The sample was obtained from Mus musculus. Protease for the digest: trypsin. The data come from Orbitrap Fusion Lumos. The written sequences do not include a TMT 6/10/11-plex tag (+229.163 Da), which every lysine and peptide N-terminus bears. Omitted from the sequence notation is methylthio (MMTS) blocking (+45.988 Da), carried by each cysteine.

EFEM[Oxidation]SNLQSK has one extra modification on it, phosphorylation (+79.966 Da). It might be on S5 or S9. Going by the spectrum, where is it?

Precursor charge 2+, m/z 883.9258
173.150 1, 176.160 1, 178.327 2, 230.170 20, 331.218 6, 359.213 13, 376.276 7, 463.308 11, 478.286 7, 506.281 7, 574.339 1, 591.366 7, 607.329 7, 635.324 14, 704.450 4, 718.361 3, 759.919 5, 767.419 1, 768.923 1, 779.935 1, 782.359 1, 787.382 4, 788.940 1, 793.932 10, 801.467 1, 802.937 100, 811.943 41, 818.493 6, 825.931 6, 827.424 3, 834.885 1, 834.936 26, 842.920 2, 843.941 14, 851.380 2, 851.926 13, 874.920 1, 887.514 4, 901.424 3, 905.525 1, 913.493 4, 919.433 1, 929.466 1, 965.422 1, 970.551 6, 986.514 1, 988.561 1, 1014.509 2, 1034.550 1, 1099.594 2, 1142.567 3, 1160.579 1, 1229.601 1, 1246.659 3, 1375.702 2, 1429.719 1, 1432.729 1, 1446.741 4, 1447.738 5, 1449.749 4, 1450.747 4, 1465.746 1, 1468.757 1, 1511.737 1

For y2 at 463.308, y3 at 591.366 and y5 at 818.493, S5 gives a match and placement on S9 gives none. The site is S5: EFEM[Oxidation]S[Phospho]NLQSK.

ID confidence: confident
Fragment matches: 376.276 -> y1 +K, 463.308 -> y2 +S, 591.366 -> y3 +Q, 704.450 -> y4 +L, 818.493 -> y5 +N, 359.213 -> b1 +E, 506.281 -> b2 +F, 635.324 -> b3 +E, 782.359 -> b4 +M[Oxidation], 574.339 -> y3-NH3, 801.467 -> y5-NH3, 887.514 -> y6-H3PO4, 1034.550 -> y7-H3PO4, 718.361 -> b4-CH4SO, 851.380 -> b5-H3PO4, 965.422 -> b6-H3PO4, 331.218 -> a1, 478.286 -> a2, 607.329 -> a3, 834.936 -> precursor-H3PO4^2, 851.926 -> precursor-CH4SO^2, 874.920 -> precursor-H2O^2, 230.170 -> intact tag